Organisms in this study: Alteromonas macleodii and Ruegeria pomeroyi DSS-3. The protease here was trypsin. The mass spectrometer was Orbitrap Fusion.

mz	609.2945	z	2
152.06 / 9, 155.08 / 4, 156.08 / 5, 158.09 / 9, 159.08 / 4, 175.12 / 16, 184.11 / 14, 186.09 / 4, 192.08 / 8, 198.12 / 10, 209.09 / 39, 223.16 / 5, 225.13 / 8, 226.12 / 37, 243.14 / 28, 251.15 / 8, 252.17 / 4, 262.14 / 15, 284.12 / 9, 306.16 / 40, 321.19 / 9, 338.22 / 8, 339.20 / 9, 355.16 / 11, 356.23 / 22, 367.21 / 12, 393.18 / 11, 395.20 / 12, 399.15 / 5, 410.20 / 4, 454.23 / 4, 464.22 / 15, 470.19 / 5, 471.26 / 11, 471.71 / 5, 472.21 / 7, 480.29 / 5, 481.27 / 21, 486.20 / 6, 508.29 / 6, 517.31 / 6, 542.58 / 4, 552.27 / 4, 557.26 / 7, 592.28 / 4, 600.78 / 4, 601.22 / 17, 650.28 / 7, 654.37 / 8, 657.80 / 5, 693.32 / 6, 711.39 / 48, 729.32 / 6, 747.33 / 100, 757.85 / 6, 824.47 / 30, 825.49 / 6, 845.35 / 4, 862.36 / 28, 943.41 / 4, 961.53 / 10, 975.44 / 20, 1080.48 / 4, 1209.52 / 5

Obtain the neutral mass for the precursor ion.
In daltons, 1216.574, from (m/z − 1.00728) × 2.

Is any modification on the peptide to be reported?
None to report.

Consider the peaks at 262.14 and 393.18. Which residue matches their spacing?
Observed difference: 131.04. Matching residue: methionine (M). Residue mass: 131.04.

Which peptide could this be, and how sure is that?
1. NKIDPGEAMDK: 99%

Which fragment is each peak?
- 155.08: int. PG
- 225.13: b2-18
- 226.12: b2-17
- 243.14: b2
- 262.14: y2
- 284.12: int. PGE
- 338.22: b3-18
- 339.20: b3-17
- 355.16: int. PGEA
- 356.23: b3
- 393.18: y3
- 399.15: int. DPGE
- 454.23: b4-17
- 464.22: y4
- 471.26: b4
- 486.20: int. PGEAM
- 552.27: y10(2+)
- 600.78: parent-17(2+)
- 650.28: y6
- 729.32: y7-18
- 747.33: y7
- 862.36: y8
- 975.44: y9
Looks chimeric with: GTVHLGHALSAR, charge 2, m/z 609.84; its peaks: b2 159.08, y1 175.12, b4 395.20, b5 508.29, y5 517.31, y6 654.37, y7 711.39, y8 824.47, y9 961.53